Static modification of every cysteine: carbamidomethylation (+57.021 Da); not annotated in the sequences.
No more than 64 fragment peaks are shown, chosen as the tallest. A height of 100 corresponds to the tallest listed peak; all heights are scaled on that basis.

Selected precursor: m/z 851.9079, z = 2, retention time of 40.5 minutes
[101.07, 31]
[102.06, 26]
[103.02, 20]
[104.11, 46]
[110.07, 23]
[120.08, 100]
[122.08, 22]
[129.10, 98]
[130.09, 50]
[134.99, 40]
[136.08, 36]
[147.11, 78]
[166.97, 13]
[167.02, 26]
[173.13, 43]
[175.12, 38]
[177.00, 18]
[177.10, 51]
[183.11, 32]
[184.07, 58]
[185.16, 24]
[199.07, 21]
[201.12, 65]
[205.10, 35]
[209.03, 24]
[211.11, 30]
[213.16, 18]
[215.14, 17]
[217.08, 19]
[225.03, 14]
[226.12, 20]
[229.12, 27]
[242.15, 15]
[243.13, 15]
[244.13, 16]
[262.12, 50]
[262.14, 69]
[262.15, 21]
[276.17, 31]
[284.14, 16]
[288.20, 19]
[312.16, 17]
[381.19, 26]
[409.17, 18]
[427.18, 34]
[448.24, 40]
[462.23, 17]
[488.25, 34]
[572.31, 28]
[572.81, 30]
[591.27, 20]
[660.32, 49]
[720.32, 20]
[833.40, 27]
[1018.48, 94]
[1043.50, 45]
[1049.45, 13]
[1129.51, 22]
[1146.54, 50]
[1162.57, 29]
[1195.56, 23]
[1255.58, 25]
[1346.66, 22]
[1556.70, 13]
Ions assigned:
- y1, 147.11
- y2, 262.14
- y4, 448.24
- y6, 660.32
- y10, 1195.56
- b2, 205.10
- b3, 262.12
- b9, 1043.50
- b11, 1255.58
- b14, 1556.70
- y1-H2O, 129.10
- y1-NH3, 130.09
- y2-H2O, 244.13
- a2, 177.10
- F immonium, 120.08
- Y immonium, 136.08
Possible peptides:
  GFGFVTYRDPDSVDK [0.99]
Modifications: none | Chemical formula: C77H111N19O25 | Error: +0.8 ppm | Explained intensity: 37% | Bond coverage: 7 of 14 | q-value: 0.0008 | Measured neutral mass: 1701.801 Da
Looks chimeric with: EVESLQGQLEEAESR (2+, m/z 852.41): y1 175.12, b2 229.12, y2 262.15, y4 462.23, y5 591.27, y6 720.32, y7 833.40, y9 1018.48, y10 1146.54, y12 1346.66

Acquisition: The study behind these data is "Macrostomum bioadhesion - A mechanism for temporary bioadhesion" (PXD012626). In terms of species, the sample is from Macrostomum lignano. Sample details: strain: DV1. The peptides result from digestion with trypsin. Instrument used: Q Exactive. Fragmentation used: HCD.